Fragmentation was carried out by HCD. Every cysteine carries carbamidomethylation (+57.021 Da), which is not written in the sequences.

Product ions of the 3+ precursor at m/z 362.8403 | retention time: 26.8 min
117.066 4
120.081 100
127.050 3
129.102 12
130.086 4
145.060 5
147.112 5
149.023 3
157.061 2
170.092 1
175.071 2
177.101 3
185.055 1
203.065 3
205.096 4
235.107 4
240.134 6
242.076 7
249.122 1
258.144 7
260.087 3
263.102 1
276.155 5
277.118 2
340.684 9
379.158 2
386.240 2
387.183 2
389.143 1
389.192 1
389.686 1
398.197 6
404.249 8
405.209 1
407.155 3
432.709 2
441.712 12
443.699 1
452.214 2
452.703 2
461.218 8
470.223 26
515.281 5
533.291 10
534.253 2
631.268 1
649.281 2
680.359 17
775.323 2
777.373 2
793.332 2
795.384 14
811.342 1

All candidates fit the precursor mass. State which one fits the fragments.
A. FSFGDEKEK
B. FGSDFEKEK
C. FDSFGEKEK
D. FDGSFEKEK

Choice B (FGSDFEKEK). Matched b and y fragment ions: 6 for A, 12 for B, 6 for C and 9 for D.

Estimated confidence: confident, 99%
Fragment annotation: 147.112: y1, 276.155: y2, 404.249: y3, 533.291: y4, 680.359: y5, 340.684: y5 2+, 795.384: y6, 398.197: y6 2+, 441.712: y7 2+, 470.223: y8 2+, 205.096: b2, 407.155: b4, 129.102: y1-H2O, 130.086: y1-NH3, 258.144: y2-H2O, 386.240: y3-H2O, 515.281: y4-H2O, 777.373: y6-H2O, 389.192: y6-H2O 2+, 389.686: y6-NH3 2+, 432.709: y7-H2O 2+, 461.218: y8-H2O 2+, 389.143: b4-H2O, 177.101: a2, 379.158: a4, 117.066: internal GS-CO, 127.050: internal GS-H2O, 145.060: internal GS, 175.071: internal SD-CO, 185.055: internal SD-H2O, 203.065: internal SD, 235.107: internal DF-CO, 242.076: internal GSD-H2O, 249.122: internal FE-CO, 260.087: internal GSD, 263.102: internal DF, 277.118: internal FE, 387.183: internal EKE, 405.209: internal FEK, 534.253: internal FEKE, 120.081: immonium F